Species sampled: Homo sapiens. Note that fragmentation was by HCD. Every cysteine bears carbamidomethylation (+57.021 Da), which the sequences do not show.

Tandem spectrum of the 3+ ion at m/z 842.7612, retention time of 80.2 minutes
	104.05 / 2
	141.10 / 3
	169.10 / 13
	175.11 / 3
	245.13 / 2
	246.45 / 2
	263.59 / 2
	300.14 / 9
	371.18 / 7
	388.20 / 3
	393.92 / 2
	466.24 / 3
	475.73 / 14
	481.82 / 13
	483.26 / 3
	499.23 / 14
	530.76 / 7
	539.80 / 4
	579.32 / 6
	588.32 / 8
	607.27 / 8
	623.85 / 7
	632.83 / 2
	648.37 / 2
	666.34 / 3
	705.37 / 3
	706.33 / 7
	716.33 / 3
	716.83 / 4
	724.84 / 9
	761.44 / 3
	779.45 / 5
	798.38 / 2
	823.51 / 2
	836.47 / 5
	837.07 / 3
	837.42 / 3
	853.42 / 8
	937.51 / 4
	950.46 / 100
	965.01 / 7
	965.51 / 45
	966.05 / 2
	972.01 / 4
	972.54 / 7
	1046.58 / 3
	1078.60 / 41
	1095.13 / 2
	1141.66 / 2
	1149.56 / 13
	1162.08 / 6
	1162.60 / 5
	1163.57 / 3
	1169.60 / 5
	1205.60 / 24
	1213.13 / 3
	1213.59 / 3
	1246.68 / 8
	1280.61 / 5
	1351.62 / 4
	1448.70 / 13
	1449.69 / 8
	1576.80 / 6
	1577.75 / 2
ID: GAISHLSLGEIPAMAQPFVSSEER
Probability correct: 99%
PTMs: none | Formula: C110H176N30O36S | Calculated monoisotopic mass: 2525.2584 Da | Precursor error: +1.3 ppm | Matched intensity: 76% | Protein: Glycogenin-1 (GYG1, P46976) | Species: Homo sapiens | Residues the ladder does not order: G1-H5, S7-L8, A15-Q16, S20-R24
Assignments:
* 607.27 = y5
* 706.33 = y6
* 853.42 = y7
* 950.46 = y8
* 475.73 = y8++
* 1149.56 = y10
* 1280.61 = y11
* 1351.62 = y12
* 1448.70 = y13
* 724.84 = y13++
* 466.24 = b5
* 579.32 = b6
* 779.45 = b8
* 836.47 = b9
* 965.51 = b10
* 483.26 = b10++
* 1078.60 = b11
* 539.80 = b11++
* 588.32 = b12++
* 1246.68 = b13
* 623.85 = b13++
* 1576.80 = b16
* 837.42 = b17++
* 530.76 = y9-H2O++
* 716.33 = y13-NH3++
* 761.44 = b8-H2O
* 937.51 = a10
* 837.07 = prec-NH3+++
* 141.10 = internal-PA-CO
* 169.10 = internal-PA
* 245.13 = internal-PF
* 300.14 = internal-PAM
* 371.18 = internal-PAMA
* 499.23 = internal-PAMAQ
* 104.05 = imm. M
* 716.83 = y13-NH3++ isotope